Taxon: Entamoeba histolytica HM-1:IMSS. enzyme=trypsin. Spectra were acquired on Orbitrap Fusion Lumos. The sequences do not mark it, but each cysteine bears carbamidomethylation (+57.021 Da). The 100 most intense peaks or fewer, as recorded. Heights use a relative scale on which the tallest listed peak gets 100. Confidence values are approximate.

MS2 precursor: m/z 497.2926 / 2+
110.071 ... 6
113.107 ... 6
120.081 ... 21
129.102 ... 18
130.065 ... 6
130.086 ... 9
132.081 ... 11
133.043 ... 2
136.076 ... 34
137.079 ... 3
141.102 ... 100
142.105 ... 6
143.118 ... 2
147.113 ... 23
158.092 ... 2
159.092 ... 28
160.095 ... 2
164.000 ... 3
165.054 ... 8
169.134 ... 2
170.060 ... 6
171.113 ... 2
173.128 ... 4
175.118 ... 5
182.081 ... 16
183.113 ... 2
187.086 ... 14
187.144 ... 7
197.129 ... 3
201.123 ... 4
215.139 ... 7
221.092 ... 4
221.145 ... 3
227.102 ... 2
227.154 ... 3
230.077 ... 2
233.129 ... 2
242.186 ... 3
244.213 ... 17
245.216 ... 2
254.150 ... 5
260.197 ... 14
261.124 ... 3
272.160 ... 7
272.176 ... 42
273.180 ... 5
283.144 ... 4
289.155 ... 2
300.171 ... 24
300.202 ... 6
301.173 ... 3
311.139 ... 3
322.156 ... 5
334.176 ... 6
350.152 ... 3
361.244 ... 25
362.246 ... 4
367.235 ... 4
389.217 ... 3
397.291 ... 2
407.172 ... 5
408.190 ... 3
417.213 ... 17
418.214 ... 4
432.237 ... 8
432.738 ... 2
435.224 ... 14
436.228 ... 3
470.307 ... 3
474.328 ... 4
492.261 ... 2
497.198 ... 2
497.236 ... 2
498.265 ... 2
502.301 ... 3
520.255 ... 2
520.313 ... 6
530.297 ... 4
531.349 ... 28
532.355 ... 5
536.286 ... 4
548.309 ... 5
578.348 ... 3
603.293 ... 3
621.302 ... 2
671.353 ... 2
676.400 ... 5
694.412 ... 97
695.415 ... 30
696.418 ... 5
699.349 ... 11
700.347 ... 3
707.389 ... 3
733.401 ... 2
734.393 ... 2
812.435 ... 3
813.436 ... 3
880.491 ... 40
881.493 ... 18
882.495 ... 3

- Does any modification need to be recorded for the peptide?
  Negative.

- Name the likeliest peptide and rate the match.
  IWYGITLK [99%]

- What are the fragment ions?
  147.113  y1
260.197  y2
361.244  y3
474.328  y4
531.349  y5
694.412  y6
880.491  y7
300.171  b2
520.255  b4
734.393  b6
129.102  y1-H2O
130.086  y1-NH3
242.186  y2-H2O
676.400  y6-H2O
432.237  y7-NH3^2
272.176  a2
492.261  a4
143.118  internal GI-CO
171.113  internal GI
187.144  internal IT-CO
197.129  internal IT-H2O
215.139  internal IT
221.092  internal YG
254.150  internal GIT-H2O
272.160  internal GIT
322.156  internal WY-CO
334.176  internal YGI
350.152  internal WY
407.172  internal WYG
435.224  internal YGIT
136.076  Y immonium
159.092  W immonium
137.079  Y immonium 13C
160.095  W immonium 13C
273.180  a2 13C
301.173  b2 13C
362.246  y3 13C
432.738  y7-NH3^2 13C
436.228  internal YGIT 13C
532.355  y5 13C
695.415  y6 13C
696.418  y6 13C2
881.493  y7 13C
882.495  y7 13C2

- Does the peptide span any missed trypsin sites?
  There are none.

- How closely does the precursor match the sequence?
  Taking 497.2920 as the calculated m/z, the error equals +1.1 ppm.